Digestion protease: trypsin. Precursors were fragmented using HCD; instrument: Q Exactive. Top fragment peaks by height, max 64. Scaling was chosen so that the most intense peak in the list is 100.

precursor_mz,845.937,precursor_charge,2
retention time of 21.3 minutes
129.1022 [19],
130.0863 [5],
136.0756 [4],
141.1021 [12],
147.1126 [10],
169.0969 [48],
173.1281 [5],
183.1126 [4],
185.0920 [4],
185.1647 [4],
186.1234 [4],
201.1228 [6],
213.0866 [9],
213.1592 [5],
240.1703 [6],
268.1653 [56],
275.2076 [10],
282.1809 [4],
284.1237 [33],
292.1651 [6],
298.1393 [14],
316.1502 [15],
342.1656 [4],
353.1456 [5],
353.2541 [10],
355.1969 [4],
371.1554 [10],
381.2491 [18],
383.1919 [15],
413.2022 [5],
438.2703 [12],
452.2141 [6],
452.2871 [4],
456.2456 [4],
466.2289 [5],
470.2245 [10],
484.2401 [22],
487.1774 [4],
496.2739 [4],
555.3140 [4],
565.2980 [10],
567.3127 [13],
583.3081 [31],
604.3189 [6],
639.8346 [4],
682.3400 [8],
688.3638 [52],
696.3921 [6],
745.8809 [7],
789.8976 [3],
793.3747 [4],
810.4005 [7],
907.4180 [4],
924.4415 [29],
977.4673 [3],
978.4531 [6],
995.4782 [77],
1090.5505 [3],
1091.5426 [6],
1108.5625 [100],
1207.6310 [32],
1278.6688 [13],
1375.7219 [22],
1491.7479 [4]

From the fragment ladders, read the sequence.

The precursor at m/z 845.937 with charge 2+ has a neutral mass of 1689.859 Da.

Start at 19.018 (water plus a proton) and follow the y series from the C-terminus:
y1 147.1126: +128.0948 = K
y2 275.2076: +128.0950 = K
y3 438.2703: +163.0627 = Y
y4 567.3127: +129.0424 = E
y5 682.3400: +115.0273 = D
y6 810.4005: +128.0605 = Q
y7 924.4415: +114.0410 = N
y8 995.4782: +71.0367 = A
y9 1108.5625: +113.0843 = L/I
y10 1207.6310: +99.0685 = V
y11 1278.6688: +71.0378 = A
y12 1375.7219: +97.0531 = P
From the final y ion to the full peptide (MH+): 315.14 = a gap, not read here

b series read N-terminus first; origin at a proton (1.007):
b2 201.1228: +200.1155 = a gap consistent with L/I + S, or T + V
b3 316.1502: +115.0274 = D
b4 413.2022: +97.0520 = P
b5 484.2401: +71.0379 = A
b6 583.3081: +99.0680 = V
b7 696.3921: +113.0840 = L/I

That gives [200.1155]DPAVLANQDEYKK; these steps do not settle the rest. L stands for leucine or isoleucine, which have the same mass.

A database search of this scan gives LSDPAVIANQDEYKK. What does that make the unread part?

200.1155 Da is LS, whose residues add up to 200.116.
The peptide's calculated mass is 1689.857 Da.

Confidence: confident, 99%
Interpreted peaks: 129.1022 -> y(1)-H2O | 130.0863 -> y(1)-NH3 | 136.0756 -> immonium Y | 141.1021 -> int(PA-CO) | 147.1126 -> y(1) | 169.0969 -> int(PA) | 173.1281 -> a(2) | 183.1126 -> b(2)-H2O | 185.0920 -> int(DP-CO) | 185.1647 -> int(VI-CO) | 201.1228 -> b(2) | 213.0866 -> int(DP) | 213.1592 -> int(VI) | 268.1653 -> int(PAV) | 275.2076 -> y(2) | 284.1237 -> int(DPA) | 292.1651 -> int(YK) | 298.1393 -> b(3)-H2O | 316.1502 -> b(3) | 371.1554 -> int(SDPA) | 381.2491 -> int(PAVI) | 383.1919 -> int(DPAV) | 413.2022 -> b(4) | 438.2703 -> y(3) | 452.2871 -> int(PAVIA) | 456.2456 -> a(5) | 466.2289 -> b(5)-H2O | 484.2401 -> b(5) | 487.1774 -> int(NQDE) | 555.3140 -> a(6) | 565.2980 -> b(6)-H2O | 567.3127 -> y(4) | 583.3081 -> b(6) | 604.3189 -> y(10)++ | 639.8346 -> y(11)++ | 682.3400 -> y(5) | 688.3638 -> y(12)++ | 696.3921 -> b(7) | 745.8809 -> y(13)++ | 793.3747 -> y(6)-NH3 | 810.4005 -> y(6) | 907.4180 -> y(7)-NH3 | 924.4415 -> y(7) | 977.4673 -> y(8)-H2O | 978.4531 -> y(8)-NH3 | 995.4782 -> y(8) | 1090.5505 -> y(9)-H2O | 1091.5426 -> y(9)-NH3 | 1108.5625 -> y(9) | 1207.6310 -> y(10) | 1278.6688 -> y(11) | 1375.7219 -> y(12)